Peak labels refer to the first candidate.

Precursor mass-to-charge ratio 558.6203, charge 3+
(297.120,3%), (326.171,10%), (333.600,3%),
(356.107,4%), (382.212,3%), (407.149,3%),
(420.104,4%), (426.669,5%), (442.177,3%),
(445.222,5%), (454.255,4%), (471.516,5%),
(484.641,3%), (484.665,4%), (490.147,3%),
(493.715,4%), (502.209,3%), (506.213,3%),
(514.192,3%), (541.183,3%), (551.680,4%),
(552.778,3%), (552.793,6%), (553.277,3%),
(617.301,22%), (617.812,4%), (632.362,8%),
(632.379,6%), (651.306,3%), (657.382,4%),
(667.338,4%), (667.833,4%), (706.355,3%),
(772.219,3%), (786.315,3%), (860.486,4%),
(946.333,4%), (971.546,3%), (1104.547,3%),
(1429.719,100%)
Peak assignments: 632.379 y6; 860.486 y8 +EV; 1104.547 y10 +DE; 552.778 y10²⁺; 617.301 y11²⁺ +E; 1429.719 y13 +PV; 706.355 y13-H2O²⁺; 326.171 int(PVE); 553.277 y10²⁺+i
Proposed peptide: IMPVEDEEVSKAAQK (90%)
Modified residues: none
Precursor mass error: +2.9 ppm
Intensity explained: 57%
Organism: Caulobacter vibrioides
Precursor neutral mass: 1672.839 Da
Order taken from the database: I1-M2, P3-V4, D6-E7, E8-V9, S10-K15

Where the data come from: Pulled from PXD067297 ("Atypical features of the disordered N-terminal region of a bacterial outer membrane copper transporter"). Source organism: Caulobacter vibrioides NA1000. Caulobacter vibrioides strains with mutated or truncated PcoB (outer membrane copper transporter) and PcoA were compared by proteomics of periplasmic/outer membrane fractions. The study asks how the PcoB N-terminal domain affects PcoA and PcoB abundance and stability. Experimental condition: strain: NA1000; medium: PYE. The enzyme used for digestion was trypsin. For these measurements the instrument was timsTOF Pro.